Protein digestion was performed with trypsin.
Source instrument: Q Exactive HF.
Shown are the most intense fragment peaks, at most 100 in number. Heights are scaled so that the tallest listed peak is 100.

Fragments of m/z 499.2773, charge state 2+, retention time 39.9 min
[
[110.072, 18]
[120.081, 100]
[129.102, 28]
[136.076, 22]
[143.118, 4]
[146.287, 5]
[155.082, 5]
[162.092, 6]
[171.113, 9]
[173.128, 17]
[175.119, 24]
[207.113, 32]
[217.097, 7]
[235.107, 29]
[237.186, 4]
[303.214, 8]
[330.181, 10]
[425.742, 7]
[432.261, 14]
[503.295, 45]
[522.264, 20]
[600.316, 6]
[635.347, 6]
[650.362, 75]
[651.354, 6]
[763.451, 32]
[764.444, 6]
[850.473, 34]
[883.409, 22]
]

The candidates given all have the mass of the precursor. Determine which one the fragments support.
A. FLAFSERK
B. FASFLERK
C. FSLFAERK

Answer: C, FSLFAERK. The number of matched b and y ions is 4 for A, 4 for B and 8 for C.

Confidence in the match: almost certain, 99%
Fragment matches:
* 120.081 = immonium F
* 650.362 = y5
* 503.295 = y4
* 850.473 = y7
* 207.113 = a2
* 763.451 = y6
* 235.107 = b2
* 129.102 = y1-H2O
* 432.261 = y3
* 330.181 = b3-H2O
* 303.214 = y2
* 425.742 = y7²⁺
* 217.097 = b2-H2O